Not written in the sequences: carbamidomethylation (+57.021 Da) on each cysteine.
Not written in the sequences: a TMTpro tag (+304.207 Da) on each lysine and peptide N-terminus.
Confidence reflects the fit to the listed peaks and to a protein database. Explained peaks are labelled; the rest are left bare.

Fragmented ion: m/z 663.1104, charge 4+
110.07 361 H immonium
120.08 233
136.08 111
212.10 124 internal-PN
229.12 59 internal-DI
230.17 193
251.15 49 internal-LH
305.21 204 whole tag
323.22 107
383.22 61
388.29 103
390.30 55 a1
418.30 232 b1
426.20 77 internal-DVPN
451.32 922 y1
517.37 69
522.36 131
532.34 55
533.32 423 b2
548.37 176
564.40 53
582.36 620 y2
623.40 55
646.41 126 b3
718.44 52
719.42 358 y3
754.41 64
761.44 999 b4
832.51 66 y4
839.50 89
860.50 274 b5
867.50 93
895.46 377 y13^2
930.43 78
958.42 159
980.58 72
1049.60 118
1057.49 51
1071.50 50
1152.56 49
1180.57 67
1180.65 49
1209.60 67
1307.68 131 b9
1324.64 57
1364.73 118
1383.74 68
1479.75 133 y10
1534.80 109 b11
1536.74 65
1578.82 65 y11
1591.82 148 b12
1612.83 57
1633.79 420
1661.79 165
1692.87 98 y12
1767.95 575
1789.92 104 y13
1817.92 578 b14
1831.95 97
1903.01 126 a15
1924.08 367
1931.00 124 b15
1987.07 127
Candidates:
1) LDIDVPNVDVQGPELHMK plus a sodium ion in place of a proton (+21.982 Da), site not determined	0.90

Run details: The biological source of the sample is Mus musculus. Recorded for this sample: material: chondrocytes; extract: total protein (unenriched); fraction: 01. The sample was digested using trypsin. Spectra from Orbitrap Fusion Lumos.